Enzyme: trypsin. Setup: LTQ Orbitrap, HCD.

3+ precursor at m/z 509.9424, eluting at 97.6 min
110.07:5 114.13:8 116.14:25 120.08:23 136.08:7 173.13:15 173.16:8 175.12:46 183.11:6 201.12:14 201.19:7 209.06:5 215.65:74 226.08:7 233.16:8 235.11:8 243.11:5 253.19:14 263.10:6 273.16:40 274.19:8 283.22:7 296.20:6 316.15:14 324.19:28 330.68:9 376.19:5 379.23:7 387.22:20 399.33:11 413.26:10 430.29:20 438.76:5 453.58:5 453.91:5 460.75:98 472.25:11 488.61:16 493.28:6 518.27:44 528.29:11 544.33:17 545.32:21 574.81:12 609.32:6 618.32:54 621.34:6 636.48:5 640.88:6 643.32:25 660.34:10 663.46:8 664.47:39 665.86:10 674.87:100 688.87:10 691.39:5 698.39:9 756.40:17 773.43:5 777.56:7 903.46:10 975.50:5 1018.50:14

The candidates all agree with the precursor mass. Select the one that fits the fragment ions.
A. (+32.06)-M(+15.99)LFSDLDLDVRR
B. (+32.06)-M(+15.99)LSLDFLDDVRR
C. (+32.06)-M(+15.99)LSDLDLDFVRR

B. Ion matches (b and y): 9 for A, 14 for B and 7 for C.

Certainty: 0.90
Peak identities:
m/z 120.08: imm F
m/z 173.13: int. LS-CO
m/z 175.12: y1
m/z 183.11: int. LS-H2O
m/z 201.12: int. LS
m/z 215.65: y3++
m/z 235.11: int. DF-CO
m/z 263.10: int. DF
m/z 273.16: y4++
m/z 316.15: int. SLD
m/z 330.68: y5++
m/z 376.19: int. LDF
m/z 387.22: y6++
m/z 413.26: y3-NH3
m/z 430.29: y3
m/z 460.75: y7++
m/z 488.61: p-CH4SO+++
m/z 518.27: y8++
m/z 528.29: y4-NH3
m/z 544.33: b5-CH4SO
m/z 545.32: y4
m/z 574.81: y9++
m/z 609.32: y10-H2O++
m/z 618.32: y10++
m/z 643.32: y5-NH3
m/z 660.34: y5
m/z 665.86: y11-H2O++
m/z 674.87: y11++
m/z 756.40: y6-NH3
m/z 773.43: y6
m/z 1018.50: y8-NH3